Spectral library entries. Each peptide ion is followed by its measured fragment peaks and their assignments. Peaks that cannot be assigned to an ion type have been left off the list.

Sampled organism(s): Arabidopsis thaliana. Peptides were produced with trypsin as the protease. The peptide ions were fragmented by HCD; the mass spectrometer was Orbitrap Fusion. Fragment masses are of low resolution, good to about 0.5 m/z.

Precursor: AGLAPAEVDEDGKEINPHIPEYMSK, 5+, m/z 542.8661
234.1[20] = y2
242.1[41] = b3
285.2[15] = a4
313.2[52] = b4
365.2[11] = y3
410.4[35] = b5
481.3[20] = b6
528.3[13] = y4
551.5[32] = y9++
554.3[17] = b12-H2O++
610.4[25] = b7
611.4[12] = b7 iso1
618.3[10] = b13-H2O++
668.4[95] = y17+++
701.3[58] = y18+++
754.3[100] = y6
867.5[27] = y7
879.7[19] = y15++
1001.7[14] = y17++
Probability correct: 99%

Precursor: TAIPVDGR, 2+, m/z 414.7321
232.1[49] = y2
272.2[34] = y5++
286.2[3] = b3
347.2[10] = y3
446.3[10] = y4
526.2[6] = y5-NH3
527.2[2] = y5-NH3 iso1
543.3[100] = y5
544.2[45] = y5 iso1
656.4[9] = y6
Probability correct: 99%

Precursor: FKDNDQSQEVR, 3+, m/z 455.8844
274.2[77] = y2
310.7[28] = b5++
403.4[62] = y3
404.3[15] = y3 iso1
488.2[40] = y8++
505.4[23] = b4
531.3[63] = y4
532.1[23] = y4 iso1
610.1[15] = y10++
618.4[100] = y5
619.4[44] = y5 iso1
Probability correct: 99%

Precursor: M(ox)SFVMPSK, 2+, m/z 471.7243
207.1[17] = a2
234.1[10] = y2
235.1[22] = b2
313.2[9] = y3-H2O
331.2[100] = y3
382.2[15] = b3
444.3[8] = y4-H2O
462.2[40] = y4
561.3[19] = y5
562.2[8] = y5 iso1
594.3[5] = b5-H2O
708.3[16] = y6
795.4[9] = y7
Probability correct: 99%